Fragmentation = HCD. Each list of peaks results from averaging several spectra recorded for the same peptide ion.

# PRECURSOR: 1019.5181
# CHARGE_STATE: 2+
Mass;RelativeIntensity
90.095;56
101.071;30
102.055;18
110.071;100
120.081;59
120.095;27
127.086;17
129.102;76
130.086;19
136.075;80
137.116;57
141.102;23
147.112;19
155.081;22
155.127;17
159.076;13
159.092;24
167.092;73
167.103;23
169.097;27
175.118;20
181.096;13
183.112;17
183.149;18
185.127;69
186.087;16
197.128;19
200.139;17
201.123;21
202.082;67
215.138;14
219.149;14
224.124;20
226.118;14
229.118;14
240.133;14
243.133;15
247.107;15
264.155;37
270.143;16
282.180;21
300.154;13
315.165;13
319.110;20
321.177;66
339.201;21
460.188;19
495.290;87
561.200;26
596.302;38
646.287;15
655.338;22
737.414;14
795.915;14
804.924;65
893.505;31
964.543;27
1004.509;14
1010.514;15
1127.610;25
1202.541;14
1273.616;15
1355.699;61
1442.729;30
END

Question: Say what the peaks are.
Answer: 185.127 y1, 282.180 y2, 339.201 y3, 495.290 y5, 737.414 y7, 893.505 y9, 964.543 y10, 1127.610 y11, 1355.699 y13, 1442.729 y14, 804.924 y15²⁺, 202.082 b2, 315.165 b3, 596.302 b5, 1202.541 b11, 795.915 y15-H2O²⁺, 1010.514 precursor-H2O²⁺, 300.154 int. IEG, 102.055 imm(E), 136.075 imm(Y)

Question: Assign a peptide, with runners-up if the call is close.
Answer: SNLDR[Label:13C(6)15N(4)]SPMYAGVIEGVGPR[Label:13C(6)15N(4)] - 0.99

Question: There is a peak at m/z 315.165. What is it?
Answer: The peak at m/z 315.165 comes from b3, that is, the first 3 residues (SNL), charge 1+.

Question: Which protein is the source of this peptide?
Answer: tRNA uridine 5-carboxymethylaminomethyl modification enzyme MnmG (mnmG, P0A6U3), residues 257 to 275.